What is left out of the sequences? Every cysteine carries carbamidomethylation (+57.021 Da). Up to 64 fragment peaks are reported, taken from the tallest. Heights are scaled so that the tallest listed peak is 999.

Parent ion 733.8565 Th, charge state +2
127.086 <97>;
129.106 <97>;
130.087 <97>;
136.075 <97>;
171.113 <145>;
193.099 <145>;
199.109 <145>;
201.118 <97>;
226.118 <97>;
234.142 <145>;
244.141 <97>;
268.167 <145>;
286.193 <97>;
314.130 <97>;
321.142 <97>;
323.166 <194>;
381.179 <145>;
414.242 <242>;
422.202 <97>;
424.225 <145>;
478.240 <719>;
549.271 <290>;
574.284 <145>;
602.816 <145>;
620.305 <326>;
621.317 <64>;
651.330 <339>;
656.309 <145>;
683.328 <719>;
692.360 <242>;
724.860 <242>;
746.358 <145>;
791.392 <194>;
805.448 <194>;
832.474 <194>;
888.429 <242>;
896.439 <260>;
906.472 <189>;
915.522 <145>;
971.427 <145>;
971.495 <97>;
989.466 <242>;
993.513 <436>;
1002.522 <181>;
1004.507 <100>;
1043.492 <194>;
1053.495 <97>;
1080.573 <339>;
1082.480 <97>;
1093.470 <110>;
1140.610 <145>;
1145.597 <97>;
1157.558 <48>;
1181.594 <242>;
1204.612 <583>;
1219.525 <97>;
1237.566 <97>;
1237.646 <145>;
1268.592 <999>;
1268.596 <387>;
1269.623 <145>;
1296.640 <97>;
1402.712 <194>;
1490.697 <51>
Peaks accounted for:
y1-NH3: 130.087
imm. Y: 136.075
a2: 171.113
b2: 199.109
y2: 234.142
a3: 268.167
y3: 381.179
b4: 424.225
y4: 478.240
y5: 549.271
y6: 620.305
y12-CH4SO^2+: 651.330
y12^2+: 683.328
prec-H2O^2+: 724.860
y8: 896.439
b9: 989.466
y9: 1043.492
y11: 1268.596
Likeliest peptide: TPPQM(ox)YLAAPM(ox)SK
Chance of being right: 99%
Mass error: +2.7 ppm
Bonds covered: 9 of 12
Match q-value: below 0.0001

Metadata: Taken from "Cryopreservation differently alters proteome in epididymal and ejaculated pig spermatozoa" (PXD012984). Species of origin: Sus scrofa domesticus. Sperm pellets extracted in urea/thiourea/CHAPS buffer, cleaned by 1D SDS-PAGE, in-gel trypsin digestion; nanoLC C18 180 min gradient on TripleTOF 5600, data-dependent acquisition for the spectral library and SWATH for quantification. The sample: material: spermatozoa. Digestion of the proteins employed trypsin. The spectra were recorded on TripleTOF 5600.